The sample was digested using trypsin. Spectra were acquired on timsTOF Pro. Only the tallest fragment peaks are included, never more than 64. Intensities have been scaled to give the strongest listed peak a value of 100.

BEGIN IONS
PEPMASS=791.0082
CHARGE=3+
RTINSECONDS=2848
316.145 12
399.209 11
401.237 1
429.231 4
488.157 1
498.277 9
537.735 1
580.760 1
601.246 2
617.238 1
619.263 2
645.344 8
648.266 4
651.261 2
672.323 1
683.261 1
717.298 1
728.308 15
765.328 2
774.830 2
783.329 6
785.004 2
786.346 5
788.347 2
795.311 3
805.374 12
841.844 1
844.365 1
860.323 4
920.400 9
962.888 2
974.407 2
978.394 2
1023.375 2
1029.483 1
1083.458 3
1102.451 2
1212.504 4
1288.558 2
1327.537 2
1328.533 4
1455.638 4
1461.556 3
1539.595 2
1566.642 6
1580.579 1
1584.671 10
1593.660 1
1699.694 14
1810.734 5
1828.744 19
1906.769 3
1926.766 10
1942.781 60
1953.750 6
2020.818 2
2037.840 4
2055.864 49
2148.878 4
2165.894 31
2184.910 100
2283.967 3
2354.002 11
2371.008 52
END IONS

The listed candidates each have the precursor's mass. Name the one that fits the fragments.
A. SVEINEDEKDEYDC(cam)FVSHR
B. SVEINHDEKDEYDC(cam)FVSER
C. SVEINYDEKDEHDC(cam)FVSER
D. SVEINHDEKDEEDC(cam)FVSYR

Option A: SVEINEDEKDEYDC(cam)FVSHR. Compare the matched b and y ions: 22 for A, 7 for B, 7 for C and 7 for D.

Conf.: 0.99
Fragment assignments:
316.145: b3
399.209: y3
401.237: a4
429.231: b4
488.157: internal-NEDE
498.277: y4
645.344: y5
672.323: b6
717.298: b12-H2O++
728.308: y11++
785.004: precursor-H2O+++
788.347: y6-NH3
805.374: y6
841.844: y13-NH3++
920.400: y7
962.888: y15-H2O++
978.394: b16-NH3++
1083.458: y8
1212.504: y9
1288.558: b11
1327.537: y10
1455.638: y11
1566.642: b13
1584.671: y12
1699.694: y13
1810.734: y14-H2O
1828.744: y14
1942.781: y15
2037.840: y16-H2O
2055.864: y16
2184.910: y17
2283.967: y18
2371.008: precursor